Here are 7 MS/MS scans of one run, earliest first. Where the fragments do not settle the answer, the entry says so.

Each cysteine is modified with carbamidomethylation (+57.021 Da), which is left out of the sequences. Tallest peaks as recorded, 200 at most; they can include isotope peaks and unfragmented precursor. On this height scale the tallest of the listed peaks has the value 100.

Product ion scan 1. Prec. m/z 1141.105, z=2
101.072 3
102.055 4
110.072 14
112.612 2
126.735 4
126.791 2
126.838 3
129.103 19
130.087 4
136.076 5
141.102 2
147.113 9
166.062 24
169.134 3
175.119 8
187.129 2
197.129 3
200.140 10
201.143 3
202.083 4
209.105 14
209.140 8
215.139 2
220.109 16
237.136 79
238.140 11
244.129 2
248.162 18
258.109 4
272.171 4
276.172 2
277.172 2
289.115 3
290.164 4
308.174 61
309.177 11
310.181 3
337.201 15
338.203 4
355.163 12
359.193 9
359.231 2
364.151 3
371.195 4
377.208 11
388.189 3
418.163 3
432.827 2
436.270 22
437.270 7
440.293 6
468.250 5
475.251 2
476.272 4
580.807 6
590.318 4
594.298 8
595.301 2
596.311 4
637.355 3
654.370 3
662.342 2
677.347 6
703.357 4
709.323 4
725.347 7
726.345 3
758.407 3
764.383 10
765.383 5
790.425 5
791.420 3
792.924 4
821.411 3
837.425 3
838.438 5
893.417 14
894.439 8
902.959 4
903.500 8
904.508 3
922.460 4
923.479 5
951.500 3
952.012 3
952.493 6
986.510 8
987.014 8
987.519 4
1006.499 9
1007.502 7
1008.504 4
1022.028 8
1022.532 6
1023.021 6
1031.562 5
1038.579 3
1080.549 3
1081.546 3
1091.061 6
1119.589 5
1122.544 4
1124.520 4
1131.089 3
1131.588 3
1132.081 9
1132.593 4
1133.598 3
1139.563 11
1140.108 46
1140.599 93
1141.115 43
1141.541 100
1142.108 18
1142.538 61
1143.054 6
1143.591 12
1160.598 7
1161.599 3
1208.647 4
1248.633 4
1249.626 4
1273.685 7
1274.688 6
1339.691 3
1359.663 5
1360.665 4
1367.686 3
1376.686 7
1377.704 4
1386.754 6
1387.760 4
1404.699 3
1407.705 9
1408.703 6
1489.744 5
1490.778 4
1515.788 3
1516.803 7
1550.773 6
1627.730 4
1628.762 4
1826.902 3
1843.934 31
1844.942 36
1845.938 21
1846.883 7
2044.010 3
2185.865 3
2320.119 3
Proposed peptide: VHAKPEQIQEILESSNVETK via the M+2 peak (prob. 99%)
Precursor neutral mass: 2280.195 Da (M+2 peak)
Peak annotations: 147.11 y1+, 248.16 y2+, 377.21 y3+, 476.27 y4+, 590.32 y5+, 677.35 y6+, 764.38 y7+, 893.42 y8+, 1006.50 y9+, 1119.59 y10+, 1248.63 y11+, 1376.69 y12+, 1843.93 y16+, 922.46 y16++, 986.51 y17++, 1022.03 y18++, 237.14 b2+, 308.17 b3+, 436.27 b4+, 790.43 b7+, 903.50 b8+, 1031.56 b9+, 1160.60 b10+, 580.81 b10++, 1273.69 b11+, 637.36 b11++, 1386.75 b12+, 1515.79 b13+, 758.41 b13++, 129.10 y1-H2O+, 130.09 y1-NH3+, 359.19 y3-H2O+, 1359.66 y12-NH3+, 1826.90 y16-NH3+, 290.16 b3-H2O+, 1143.59 b10-NH3+, 792.92 b14-H2O++, 209.14 a2+, 1131.09 prec-H2O++, 200.14 internal AK, 202.08 internal SN, 209.11 internal HA, 258.11 internal EQ, 289.12 internal SSN, 337.20 internal HAK, 355.16 internal PEQ, 371.20 internal EQI, 725.35 internal PEQIQE, 101.07 imm(Q), 102.06 imm(E), 110.07 imm(H), 201.14 internal AK M+1, 238.14 b2+ M+1, 309.18 b3+ M+1, 310.18 b3+ M+2, 338.20 internal HAK M+1, 437.27 b4+ M+1, 726.35 internal PEQIQE M+1, 765.38 y7+ M+1, 904.51 b8+ M+1, 987.01 y17++ M+1, 987.52 y17++ M+2, 1007.50 y9+ M+1, 1008.50 y9+ M+2, 1022.53 y18++ M+1, 1131.59 prec-H2O++ M+1, 1132.08 prec-H2O++ M+2, 1132.59 prec-H2O++ M+3, 1161.60 b10+ M+1, 1249.63 y11+ M+1, 1274.69 b11+ M+1, 1360.67 y12-NH3+ M+1, 1387.76 b12+ M+1, 1516.80 b13+ M+1, 1844.94 y16+ M+1, 1845.94 y16+ M+2

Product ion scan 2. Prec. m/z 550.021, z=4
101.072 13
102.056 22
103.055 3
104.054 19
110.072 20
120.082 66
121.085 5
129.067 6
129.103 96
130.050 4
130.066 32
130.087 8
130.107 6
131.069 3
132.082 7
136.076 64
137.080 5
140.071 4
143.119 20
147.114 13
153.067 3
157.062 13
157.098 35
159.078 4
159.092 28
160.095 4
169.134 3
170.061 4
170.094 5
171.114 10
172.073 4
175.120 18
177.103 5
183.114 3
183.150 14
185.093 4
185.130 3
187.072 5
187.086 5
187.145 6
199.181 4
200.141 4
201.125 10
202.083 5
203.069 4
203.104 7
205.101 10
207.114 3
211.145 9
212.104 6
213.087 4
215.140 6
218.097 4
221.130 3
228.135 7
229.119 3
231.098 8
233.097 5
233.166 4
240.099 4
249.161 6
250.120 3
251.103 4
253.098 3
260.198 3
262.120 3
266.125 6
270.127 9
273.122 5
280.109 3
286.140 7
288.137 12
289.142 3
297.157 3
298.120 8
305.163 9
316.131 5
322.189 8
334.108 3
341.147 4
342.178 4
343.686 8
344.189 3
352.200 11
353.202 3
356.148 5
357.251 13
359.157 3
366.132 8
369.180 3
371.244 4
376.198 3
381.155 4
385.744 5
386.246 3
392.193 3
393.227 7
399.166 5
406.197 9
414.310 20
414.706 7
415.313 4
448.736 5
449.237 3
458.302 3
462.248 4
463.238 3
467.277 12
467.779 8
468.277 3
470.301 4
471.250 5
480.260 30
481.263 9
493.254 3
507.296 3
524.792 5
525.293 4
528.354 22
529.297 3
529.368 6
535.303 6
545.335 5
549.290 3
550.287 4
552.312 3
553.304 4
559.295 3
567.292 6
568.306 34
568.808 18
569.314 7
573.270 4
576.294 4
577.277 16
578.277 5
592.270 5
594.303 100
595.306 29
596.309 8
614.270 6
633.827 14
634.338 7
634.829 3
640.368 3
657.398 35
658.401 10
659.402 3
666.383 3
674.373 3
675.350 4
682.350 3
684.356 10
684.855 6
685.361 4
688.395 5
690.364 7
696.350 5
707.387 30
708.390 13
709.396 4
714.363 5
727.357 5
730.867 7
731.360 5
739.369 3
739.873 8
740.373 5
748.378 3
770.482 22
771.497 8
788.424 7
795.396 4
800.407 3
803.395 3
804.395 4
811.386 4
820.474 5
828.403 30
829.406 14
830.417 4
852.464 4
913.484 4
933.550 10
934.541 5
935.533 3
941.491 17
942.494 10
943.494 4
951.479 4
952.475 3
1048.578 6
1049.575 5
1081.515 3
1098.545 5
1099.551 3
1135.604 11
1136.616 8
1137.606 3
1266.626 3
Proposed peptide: GVEWTEQTMSDYLENPK(me3)K (prob. 90%)
Precursor neutral mass: 2196.055 Da
Peak annotations: 147.11 y1+, 414.31 y3+, 528.35 y4+, 657.40 y5+, 770.48 y6+, 385.74 y6++, 933.55 y7+, 467.28 y7++, 1048.58 y8+, 524.79 y8++, 1135.60 y9+, 568.31 y9++, 633.83 y10++, 684.36 y11++, 748.38 y12++, 157.10 b2+, 286.14 b3+, 573.27 b5+, 130.09 y1-NH3+, 640.37 y5-NH3+, 675.35 y11-H2O++, 739.87 y12-NH3++, 804.40 y13-NH3++, 129.10 a2+, 334.11 internal MSD, 341.15 internal ENP, 359.16 internal TEQ, 366.13 internal SDY, 406.20 internal YLE, 101.07 imm(Q), 102.06 imm(E), 104.05 imm(M), 136.08 imm(Y), 159.09 imm(W), 137.08 imm(Y) M+1, 160.10 imm(W) M+1, 386.25 y6++ M+1, 415.31 y3+ M+1, 467.78 y7++ M+1, 468.28 y7++ M+2, 525.29 y8++ M+1, 568.81 y9++ M+1, 569.31 y9++ M+2, 658.40 y5+ M+1, 659.40 y5+ M+2, 684.86 y11++ M+1, 685.36 y11++ M+2, 740.37 y12-NH3++ M+1, 1049.58 y8+ M+1, 1136.62 y9+ M+1

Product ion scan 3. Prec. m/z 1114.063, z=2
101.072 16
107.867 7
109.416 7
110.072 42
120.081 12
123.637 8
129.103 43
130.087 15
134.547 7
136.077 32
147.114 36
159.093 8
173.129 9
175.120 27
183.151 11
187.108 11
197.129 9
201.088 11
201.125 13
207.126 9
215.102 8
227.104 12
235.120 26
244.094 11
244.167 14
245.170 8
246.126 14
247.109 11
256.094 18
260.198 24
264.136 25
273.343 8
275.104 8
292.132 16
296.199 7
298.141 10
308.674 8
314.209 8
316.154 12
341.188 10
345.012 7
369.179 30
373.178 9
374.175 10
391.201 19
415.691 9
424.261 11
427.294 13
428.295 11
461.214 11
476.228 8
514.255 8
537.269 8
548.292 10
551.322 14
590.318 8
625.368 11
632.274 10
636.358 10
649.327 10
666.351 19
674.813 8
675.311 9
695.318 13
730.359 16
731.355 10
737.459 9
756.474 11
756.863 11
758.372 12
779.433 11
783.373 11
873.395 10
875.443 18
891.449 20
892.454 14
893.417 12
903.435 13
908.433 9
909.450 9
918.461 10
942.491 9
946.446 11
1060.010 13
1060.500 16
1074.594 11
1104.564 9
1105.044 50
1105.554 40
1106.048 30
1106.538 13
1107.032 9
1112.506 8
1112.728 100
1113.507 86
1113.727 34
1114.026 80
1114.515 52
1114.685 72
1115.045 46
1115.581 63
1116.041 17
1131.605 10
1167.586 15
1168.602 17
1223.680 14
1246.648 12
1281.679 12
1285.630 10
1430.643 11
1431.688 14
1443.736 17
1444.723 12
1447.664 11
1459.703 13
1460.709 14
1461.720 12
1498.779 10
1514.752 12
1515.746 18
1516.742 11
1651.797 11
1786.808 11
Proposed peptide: QYVSPHAYLSSDVIDQYIK via the M+1 peak (prob. 99%)
Precursor neutral mass: 2226.111 Da (M+1 peak)
Peak annotations: 147.11 y1+, 260.20 y2+, 551.32 y4+, 666.35 y5+, 779.43 y6+, 1167.59 y10+, 1443.74 y12+, 1514.75 y13+, 918.46 y16++, 292.13 b2+, 391.20 b3+, 783.37 b7+, 946.45 b8+, 674.81 b12++, 1447.66 b13+, 129.10 y1-H2O+, 130.09 y1-NH3+, 649.33 y5-NH3+, 909.45 y16-H2O++, 275.10 b2-NH3+, 374.18 b3-NH3+, 461.21 b4-NH3+, 695.32 b6-NH3+, 1430.64 b13-NH3+, 1786.81 b16-NH3+, 893.42 b16-H2O++, 101.07 a1+, 264.14 a2+, 1104.56 prec-H2O++, 1105.04 prec-NH3++, 110.07 imm(H), 136.08 imm(Y), 675.31 b12++ M+1, 1105.55 prec-NH3++ M+1, 1106.05 prec-NH3++ M+2, 1515.75 y13+ M+1, 1516.74 y13+ M+2

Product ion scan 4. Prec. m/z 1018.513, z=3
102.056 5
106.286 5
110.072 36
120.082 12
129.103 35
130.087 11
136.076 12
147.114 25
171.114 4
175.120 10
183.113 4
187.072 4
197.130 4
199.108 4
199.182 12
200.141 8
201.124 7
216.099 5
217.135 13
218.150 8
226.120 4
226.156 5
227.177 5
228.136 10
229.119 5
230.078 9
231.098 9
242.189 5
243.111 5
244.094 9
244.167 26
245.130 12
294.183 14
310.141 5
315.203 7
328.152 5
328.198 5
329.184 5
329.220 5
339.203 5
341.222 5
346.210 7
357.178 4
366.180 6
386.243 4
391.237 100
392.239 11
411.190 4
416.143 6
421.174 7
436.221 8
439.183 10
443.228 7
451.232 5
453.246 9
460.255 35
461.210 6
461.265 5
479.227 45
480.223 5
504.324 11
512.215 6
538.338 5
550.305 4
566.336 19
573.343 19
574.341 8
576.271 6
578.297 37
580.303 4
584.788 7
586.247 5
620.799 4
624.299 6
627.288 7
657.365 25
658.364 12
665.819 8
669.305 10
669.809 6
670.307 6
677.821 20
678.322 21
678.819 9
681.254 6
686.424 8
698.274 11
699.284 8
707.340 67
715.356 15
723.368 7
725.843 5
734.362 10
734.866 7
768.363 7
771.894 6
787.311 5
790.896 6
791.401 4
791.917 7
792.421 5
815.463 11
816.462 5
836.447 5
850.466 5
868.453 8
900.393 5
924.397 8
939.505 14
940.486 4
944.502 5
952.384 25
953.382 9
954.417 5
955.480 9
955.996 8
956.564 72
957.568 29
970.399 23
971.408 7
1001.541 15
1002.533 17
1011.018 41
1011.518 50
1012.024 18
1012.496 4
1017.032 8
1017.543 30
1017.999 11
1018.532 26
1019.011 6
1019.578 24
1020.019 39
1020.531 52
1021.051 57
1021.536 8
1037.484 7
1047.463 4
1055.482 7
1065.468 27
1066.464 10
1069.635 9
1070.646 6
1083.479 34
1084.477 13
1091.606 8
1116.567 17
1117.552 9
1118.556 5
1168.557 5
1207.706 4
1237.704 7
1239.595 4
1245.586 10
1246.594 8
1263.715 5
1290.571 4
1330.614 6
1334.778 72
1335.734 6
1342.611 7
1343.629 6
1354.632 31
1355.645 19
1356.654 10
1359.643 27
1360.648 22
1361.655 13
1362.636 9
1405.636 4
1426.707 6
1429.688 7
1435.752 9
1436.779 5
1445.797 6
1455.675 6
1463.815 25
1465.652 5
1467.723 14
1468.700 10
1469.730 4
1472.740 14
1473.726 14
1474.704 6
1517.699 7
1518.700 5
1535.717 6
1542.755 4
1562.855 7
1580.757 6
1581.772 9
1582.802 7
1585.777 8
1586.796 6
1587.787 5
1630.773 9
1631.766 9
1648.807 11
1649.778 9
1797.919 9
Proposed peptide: KLSVNDPNANDADILINEDGEEIINQAK via the M+1 peak (prob. 99%)
Precursor neutral mass: 3052.517 Da (M+1 peak)
Peak annotations: 147.11 y1+, 218.15 y2+, 346.21 y3+, 460.26 y4+, 573.34 y5+, 686.42 y6+, 815.46 y7+, 944.50 y8+, 1001.54 y9+, 1116.57 y10+, 1245.59 y11+, 1359.64 y12+, 1472.74 y13+, 1585.78 y14+, 1362.64 y25++, 242.19 b2+, 329.22 b3+, 657.37 b6+, 329.18 b6++, 868.45 b8+, 939.51 b9+, 1168.56 b11+, 584.79 b11++, 1239.60 b12+, 1354.63 b13+, 677.82 b13++, 1467.72 b14+, 734.36 b14++, 790.90 b15++, 129.10 y1-H2O+, 130.09 y1-NH3+, 200.14 y2-H2O+, 201.12 y2-NH3+, 328.20 y3-H2O+, 443.23 y4-NH3+, 1342.61 y12-NH3+, 576.27 b11-NH3++, 669.31 b13-NH3++, 725.84 b14-NH3++, 1012.50 prec-NH3+++, 341.22 internal LIN, 357.18 internal INE, 416.14 internal NDAD, 512.22 internal PNAND, 102.06 imm(E), 574.34 y5+ M+1, 658.36 b6+ M+1, 669.81 b13-NH3++ M+1, 670.31 b13-NH3++ M+2, 678.32 b13++ M+1, 678.82 b13++ M+2, 734.87 b14++ M+1, 791.40 b15++ M+1, 816.46 y7+ M+1, 1246.59 y11+ M+1, 1355.65 b13+ M+1, 1356.65 b13+ M+2, 1360.65 y12+ M+1, 1361.66 y12+ M+2

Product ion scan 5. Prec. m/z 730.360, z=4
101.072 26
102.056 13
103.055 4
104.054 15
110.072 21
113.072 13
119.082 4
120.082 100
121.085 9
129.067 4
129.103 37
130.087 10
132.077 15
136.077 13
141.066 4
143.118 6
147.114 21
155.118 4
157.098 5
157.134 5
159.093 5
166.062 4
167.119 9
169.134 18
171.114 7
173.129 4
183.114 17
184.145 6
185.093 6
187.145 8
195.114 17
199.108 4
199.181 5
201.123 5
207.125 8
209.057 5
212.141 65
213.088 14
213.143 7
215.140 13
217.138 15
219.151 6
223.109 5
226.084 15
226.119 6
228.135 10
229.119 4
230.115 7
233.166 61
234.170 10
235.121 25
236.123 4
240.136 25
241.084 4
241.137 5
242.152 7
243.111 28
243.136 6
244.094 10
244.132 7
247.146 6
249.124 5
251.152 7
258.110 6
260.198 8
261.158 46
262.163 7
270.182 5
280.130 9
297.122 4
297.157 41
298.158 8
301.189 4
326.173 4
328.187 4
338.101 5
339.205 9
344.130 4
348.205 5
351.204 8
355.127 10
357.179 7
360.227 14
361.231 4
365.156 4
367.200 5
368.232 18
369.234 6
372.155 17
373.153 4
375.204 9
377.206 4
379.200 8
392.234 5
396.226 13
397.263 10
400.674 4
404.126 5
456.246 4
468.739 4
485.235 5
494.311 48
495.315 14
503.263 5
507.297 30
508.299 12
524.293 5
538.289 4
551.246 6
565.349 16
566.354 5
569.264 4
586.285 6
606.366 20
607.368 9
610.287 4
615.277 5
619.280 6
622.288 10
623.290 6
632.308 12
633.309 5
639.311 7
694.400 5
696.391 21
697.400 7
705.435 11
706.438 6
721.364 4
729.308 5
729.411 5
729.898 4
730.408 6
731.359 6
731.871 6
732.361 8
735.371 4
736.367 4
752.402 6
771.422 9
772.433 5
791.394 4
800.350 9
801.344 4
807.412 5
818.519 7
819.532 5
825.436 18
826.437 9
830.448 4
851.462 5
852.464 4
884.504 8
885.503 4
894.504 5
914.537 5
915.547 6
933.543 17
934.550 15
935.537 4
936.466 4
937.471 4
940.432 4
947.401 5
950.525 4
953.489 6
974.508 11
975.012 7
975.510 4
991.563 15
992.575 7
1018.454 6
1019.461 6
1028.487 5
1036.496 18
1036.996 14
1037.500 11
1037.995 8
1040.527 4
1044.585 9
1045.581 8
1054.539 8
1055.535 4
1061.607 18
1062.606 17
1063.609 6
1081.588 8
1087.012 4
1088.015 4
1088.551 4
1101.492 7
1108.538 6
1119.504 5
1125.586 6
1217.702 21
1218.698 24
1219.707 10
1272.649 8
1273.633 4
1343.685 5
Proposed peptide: FINQELTPDMFTHAFATQEMAPHLK via the M+1 peak (prob. 99%)
Precursor neutral mass: 2917.411 Da (M+1 peak)
Peak annotations: 147.11 y1+, 260.20 y2+, 494.31 y4+, 565.35 y5+, 696.39 y6+, 825.44 y7+, 953.49 y8+, 1054.54 y9+, 1125.59 y10+, 1272.65 y11+, 1343.69 y12+, 791.39 y14++, 1036.50 y18++, 1087.01 y19++, 261.16 b2+, 375.20 b3+, 503.26 b4+, 632.31 b5+, 129.10 y1-H2O+, 130.09 y1-NH3+, 936.47 y8-NH3+, 468.74 y8-NH3++, 732.36 y13-NH3++, 615.28 b5-NH3+, 233.17 a2+, 344.13 internal PDM, 348.21 internal PHL, 372.16 internal NQE, 485.24 internal INQE, 729.31 internal PDMFTH, 101.07 imm(Q), 102.06 imm(E), 104.05 imm(M), 110.07 imm(H), 120.08 imm(F), 121.09 imm(F) M+1, 234.17 a2+ M+1, 262.16 b2+ M+1, 495.32 y4+ M+1, 566.35 y5+ M+1, 633.31 b5+ M+1, 697.40 y6+ M+1, 826.44 y7+ M+1, 937.47 y8-NH3+ M+1, 1037.00 y18++ M+1, 1037.50 y18++ M+2, 1038.00 y18++ M+3, 1055.54 y9+ M+1

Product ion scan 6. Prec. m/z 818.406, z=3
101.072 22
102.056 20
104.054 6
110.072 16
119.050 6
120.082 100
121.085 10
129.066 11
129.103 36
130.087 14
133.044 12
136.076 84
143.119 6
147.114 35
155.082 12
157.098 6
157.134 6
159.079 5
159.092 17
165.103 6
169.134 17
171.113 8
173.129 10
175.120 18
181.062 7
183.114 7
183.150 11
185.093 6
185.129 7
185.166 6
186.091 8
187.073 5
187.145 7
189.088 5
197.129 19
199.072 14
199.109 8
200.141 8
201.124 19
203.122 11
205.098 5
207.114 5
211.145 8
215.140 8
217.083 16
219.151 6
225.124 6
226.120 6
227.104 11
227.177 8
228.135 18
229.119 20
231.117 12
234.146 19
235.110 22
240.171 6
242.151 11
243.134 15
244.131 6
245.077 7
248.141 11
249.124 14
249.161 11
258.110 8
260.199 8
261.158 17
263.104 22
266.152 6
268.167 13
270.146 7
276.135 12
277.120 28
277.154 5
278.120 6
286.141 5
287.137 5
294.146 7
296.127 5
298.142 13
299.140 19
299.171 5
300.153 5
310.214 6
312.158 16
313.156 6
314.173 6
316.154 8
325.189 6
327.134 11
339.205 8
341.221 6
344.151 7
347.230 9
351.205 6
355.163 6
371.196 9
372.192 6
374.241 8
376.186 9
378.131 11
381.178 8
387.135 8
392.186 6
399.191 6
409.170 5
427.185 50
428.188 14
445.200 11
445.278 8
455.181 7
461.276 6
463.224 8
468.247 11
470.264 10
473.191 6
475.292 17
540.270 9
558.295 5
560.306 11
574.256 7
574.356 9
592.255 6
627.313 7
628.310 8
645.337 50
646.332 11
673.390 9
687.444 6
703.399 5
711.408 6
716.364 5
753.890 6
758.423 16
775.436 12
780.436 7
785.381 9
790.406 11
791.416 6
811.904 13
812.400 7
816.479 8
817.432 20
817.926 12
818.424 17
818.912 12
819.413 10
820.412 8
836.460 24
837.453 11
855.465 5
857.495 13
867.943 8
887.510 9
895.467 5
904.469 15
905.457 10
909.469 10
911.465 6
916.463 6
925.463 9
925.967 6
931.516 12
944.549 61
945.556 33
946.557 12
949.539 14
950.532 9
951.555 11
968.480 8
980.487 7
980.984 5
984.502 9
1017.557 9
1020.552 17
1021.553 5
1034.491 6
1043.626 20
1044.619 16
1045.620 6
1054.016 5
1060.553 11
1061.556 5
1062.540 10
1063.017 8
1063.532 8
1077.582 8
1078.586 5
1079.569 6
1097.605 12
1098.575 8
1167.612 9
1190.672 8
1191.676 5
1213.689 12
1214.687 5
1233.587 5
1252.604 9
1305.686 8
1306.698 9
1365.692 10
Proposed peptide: FETPGIASSPECVQ(deam)LYIDALNK (prob. 70%); else FETPGIASSPECVQLYIDALNK via the M+1 peak (prob. 20%)
Either deamidation, or the instrument picked a heavier isotope.
Precursor neutral mass: 2452.196 Da
Peak annotations, assuming the first: 147.11 y1+, 261.16 y2+, 374.24 y3+, 445.28 y4+, 560.31 y5+, 673.39 y6+, 836.46 y7+, 949.54 y8+, 277.12 b2+, 716.36 b7+, 129.10 y1-H2O+, 130.09 y1-NH3+, 244.13 y2-NH3+, 627.31 b6-H2O+, 785.38 b8-H2O+, 249.12 a2+, 242.15 internal GIA, 268.17 internal PGI, 299.17 internal ALN, 339.21 internal PGIA, 387.14 internal PEC, 392.19 internal YID, 463.22 internal YIDA, 102.06 imm(E), 120.08 imm(F), 133.04 imm(C(cam)), 136.08 imm(Y), 121.09 imm(F) M+1, 278.12 b2+ M+1

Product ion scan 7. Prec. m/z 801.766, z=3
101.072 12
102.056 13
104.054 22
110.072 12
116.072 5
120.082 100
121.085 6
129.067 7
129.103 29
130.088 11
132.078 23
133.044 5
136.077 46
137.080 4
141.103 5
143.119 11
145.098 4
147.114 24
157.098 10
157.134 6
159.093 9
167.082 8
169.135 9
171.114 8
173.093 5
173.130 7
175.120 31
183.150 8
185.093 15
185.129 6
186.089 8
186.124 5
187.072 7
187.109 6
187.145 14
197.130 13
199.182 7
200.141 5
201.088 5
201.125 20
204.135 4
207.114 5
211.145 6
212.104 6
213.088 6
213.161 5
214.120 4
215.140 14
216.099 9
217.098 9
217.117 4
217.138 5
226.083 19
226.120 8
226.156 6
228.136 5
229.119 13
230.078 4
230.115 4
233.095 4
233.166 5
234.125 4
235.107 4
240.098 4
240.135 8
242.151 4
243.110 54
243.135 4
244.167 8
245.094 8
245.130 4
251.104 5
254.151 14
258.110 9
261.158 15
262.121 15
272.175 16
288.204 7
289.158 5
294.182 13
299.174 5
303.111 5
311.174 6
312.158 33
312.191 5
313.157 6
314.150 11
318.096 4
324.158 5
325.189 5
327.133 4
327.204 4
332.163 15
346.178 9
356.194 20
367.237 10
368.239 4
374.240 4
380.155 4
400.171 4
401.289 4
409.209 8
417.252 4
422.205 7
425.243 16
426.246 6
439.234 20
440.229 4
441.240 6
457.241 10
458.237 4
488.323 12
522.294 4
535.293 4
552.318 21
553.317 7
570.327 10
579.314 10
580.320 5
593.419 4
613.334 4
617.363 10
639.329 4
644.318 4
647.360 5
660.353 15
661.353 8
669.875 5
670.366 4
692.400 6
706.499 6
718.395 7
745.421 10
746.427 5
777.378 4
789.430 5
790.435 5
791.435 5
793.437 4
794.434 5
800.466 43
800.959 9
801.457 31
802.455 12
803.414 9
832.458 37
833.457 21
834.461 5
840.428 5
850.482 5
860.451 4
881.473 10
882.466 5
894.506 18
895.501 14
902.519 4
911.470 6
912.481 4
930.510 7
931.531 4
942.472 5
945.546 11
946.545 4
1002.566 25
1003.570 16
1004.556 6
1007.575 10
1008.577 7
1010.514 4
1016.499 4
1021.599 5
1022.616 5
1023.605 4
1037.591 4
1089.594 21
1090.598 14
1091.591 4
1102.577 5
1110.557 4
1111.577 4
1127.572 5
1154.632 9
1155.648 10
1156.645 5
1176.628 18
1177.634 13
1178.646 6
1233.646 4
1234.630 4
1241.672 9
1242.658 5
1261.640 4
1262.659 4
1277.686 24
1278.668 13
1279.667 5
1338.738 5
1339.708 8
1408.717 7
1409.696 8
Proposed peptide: NQITLPVDLMTSSGLSQESLLR via the M+1 peak (prob. 99%)
Precursor neutral mass: 2402.276 Da (M+1 peak)
Peak annotations: 175.12 y1+, 288.20 y2+, 401.29 y3+, 488.32 y4+, 617.36 y5+, 745.42 y6+, 832.46 y7+, 945.55 y8+, 1002.57 y9+, 1089.59 y10+, 1176.63 y11+, 1277.69 y12+, 1408.72 y13+, 243.11 b2+, 356.19 b3+, 457.24 b4+, 570.33 b5+, 881.47 b8+, 226.08 b2-NH3+, 439.23 b4-H2O+, 552.32 b5-H2O+, 294.18 internal TLP-H2O, 312.16 internal PVD, 312.19 internal TLP, 346.18 internal LMT, 425.24 internal LPVD, 101.07 imm(Q), 102.06 imm(E), 104.05 imm(M), 426.25 internal LPVD M+1, 553.32 b5-H2O+ M+1, 746.43 y6+ M+1, 833.46 y7+ M+1, 834.46 y7+ M+2, 946.55 y8+ M+1, 1003.57 y9+ M+1, 1090.60 y10+ M+1, 1177.63 y11+ M+1, 1178.65 y11+ M+2

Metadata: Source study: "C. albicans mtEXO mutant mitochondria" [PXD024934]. Biological source: Candida albicans. Conditions of this sample: material: isolated mitochondria; extract: FASP trypsin digest. Digestion protease: trypsin. The instrument was LTQ Orbitrap Elite, and the fragmentation method was HCD.